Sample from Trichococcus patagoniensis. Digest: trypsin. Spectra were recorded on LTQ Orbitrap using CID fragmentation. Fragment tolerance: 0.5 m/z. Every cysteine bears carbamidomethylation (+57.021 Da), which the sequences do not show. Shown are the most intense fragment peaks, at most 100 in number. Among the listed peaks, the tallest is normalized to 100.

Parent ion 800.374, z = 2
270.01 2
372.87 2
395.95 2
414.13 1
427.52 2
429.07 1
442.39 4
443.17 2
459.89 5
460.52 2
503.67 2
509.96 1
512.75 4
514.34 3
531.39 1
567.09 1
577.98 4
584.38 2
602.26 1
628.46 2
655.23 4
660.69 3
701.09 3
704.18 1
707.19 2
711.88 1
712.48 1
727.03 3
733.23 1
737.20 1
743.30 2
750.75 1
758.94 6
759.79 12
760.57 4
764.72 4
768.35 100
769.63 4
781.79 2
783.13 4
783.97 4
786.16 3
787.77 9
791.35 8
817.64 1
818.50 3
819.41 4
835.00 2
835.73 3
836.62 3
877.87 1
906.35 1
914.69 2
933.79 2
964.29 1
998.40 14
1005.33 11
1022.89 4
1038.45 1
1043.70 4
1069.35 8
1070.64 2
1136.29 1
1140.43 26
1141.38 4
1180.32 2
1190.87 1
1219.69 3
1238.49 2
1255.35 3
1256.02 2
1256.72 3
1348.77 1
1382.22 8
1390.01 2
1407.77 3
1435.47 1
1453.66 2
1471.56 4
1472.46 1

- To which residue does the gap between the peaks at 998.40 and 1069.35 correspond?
  The match is alanine (A): gap 70.95, residue mass 71.04.

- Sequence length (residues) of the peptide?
  14 residues.

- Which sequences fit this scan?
  KSEDAAYQENM[Oxidation]VAK 99%

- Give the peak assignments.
  998.40 -> y8, 1069.35 -> y9, 1140.43 -> y10, 1471.56 -> y13, 1238.49 -> y11-17, 1005.33 -> b9-17, 791.35 -> parent-18^2, 1141.38 -> y10 13C, 1472.46 -> y13 13C

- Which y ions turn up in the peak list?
  y8, y9, y10 and y13.

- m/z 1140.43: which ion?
  m/z 1140.43 = y10; the last 10 residues (AAYQENMVAK), charge 1+.

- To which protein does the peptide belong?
  Major membrane immunogen (Membrane-anchored lipoprotein) (C8U37_11116, A0A2T5IJG5), residues 103 to 116.